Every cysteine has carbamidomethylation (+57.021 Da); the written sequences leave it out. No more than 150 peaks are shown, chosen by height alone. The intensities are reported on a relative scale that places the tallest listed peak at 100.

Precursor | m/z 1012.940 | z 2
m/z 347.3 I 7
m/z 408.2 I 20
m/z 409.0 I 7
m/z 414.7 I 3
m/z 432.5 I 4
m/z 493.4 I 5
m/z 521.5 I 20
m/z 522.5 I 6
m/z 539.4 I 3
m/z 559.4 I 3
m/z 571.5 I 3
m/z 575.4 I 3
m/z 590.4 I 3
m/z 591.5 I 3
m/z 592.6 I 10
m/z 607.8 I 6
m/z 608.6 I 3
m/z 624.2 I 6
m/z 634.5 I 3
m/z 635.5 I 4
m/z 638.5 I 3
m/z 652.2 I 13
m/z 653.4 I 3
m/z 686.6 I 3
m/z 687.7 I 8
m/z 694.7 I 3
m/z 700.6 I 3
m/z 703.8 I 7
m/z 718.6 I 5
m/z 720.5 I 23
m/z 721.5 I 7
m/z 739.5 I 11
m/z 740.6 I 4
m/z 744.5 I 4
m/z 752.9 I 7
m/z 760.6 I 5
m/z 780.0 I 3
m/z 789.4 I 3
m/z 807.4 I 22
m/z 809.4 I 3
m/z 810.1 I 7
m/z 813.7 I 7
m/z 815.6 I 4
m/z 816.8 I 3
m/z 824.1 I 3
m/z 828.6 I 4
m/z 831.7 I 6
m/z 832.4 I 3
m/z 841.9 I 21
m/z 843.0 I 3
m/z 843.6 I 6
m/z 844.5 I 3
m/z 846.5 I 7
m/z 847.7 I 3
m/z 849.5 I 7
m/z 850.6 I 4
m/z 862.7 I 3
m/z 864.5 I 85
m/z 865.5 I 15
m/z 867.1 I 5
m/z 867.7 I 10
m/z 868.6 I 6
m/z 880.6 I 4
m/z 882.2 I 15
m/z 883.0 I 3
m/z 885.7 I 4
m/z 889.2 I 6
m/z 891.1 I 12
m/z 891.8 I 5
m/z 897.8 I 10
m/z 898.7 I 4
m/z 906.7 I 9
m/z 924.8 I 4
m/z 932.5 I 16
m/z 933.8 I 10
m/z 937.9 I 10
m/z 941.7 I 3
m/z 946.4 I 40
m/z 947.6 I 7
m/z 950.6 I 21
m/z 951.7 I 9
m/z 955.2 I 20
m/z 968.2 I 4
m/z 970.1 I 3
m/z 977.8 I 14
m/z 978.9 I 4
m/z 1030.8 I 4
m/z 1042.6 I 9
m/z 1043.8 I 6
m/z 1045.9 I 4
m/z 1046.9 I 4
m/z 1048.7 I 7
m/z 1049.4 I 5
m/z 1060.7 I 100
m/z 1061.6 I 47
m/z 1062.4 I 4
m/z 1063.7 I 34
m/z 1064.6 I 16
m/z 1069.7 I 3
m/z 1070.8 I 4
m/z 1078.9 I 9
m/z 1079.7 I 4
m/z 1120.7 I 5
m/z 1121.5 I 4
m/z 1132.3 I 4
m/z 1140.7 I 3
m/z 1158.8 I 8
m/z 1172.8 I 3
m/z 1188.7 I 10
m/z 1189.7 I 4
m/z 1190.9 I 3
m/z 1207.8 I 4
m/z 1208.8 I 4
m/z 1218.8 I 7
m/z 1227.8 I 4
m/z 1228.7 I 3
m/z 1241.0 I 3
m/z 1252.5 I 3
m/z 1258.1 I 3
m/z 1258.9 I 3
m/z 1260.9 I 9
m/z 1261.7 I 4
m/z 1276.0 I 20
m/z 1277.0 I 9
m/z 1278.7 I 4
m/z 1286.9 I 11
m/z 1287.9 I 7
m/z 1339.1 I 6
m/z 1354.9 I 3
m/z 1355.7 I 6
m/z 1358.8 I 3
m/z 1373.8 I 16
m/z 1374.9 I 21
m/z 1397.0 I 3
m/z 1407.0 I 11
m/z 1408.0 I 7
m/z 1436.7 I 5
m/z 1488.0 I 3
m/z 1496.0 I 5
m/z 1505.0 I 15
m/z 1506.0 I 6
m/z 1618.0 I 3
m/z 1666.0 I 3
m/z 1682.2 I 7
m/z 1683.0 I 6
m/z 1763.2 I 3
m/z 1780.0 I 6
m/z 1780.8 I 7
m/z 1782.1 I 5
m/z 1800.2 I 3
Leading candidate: DEYIMSKT(ph)LGSGACGEVK 0.95
Modified residues: phosphorylation on T8
Matched intensity: 56%
Backbone bonds with an ion: 11 of 17
Protein: Serine/threonine-protein kinase Chk2 (CHEK2, O96017)
Residues: 218-235
Protein's organism: Homo sapiens
Measured neutral mass: 2023.865 Da
Residues the ladder does not order: D1-Y3, G12-A13, G15-K18
Fragment matches: 1060.7 = y11-98, 864.5 = y9, 1061.6 = y11-98 iso1, 946.4 = y17-18(2+), 1063.7 = b9-98, 720.5 = y7, 807.4 = y8, 950.6 = b8-98, 408.2 = b3, 521.5 = b4, 1373.8 = y13, 1064.6 = b9-98 iso1, 865.5 = y9 iso1, 1505.0 = y14, 977.8 = y10, 652.2 = b5, 891.1 = y16(2+) or b17-98(2+), 739.5 = b6, 1286.9 = y12, 592.6 = y5, 1188.7 = y12-98, 867.7 = b7, 951.7 = b8-98 iso1, 906.7 = y17-98(2+), 687.7 = y13(2+), 846.5 = y9-18, 1287.9 = y12 iso1, 1048.7 = b8, 409.0 = b3 iso1, 849.5 = b7-18, 1506.0 = y14 iso1, 1355.7 = y13-18, 868.6 = b7 iso1, 522.5 = b4 iso1, 493.4 = a4, 1120.7 = b10-98, 978.9 = y10 iso1, 1189.7 = y12-98 iso1, 1207.8 = b11-98, 740.6 = b6 iso1, 432.5 = y4, 1208.8 = b11-98 iso1, 1121.5 = b10-98 iso1, 1140.7 = y11-18, 847.7 = y9-18 iso1, 653.4 = b5 iso1, 789.4 = y8-18, 634.5 = b5-18

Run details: The sample originates from Homo sapiens. Sample details: strain: HEK293T; material: anti-myc immunoprecipitate from cell lysate; treatment: untreated; medium: DMEM with 10% fetal bovine serum; extract: anti-myc immunoprecipitation. The instrument in this experiment was LTQ Orbitrap Elite. MS2 resolution: low (0.5 m/z tolerance).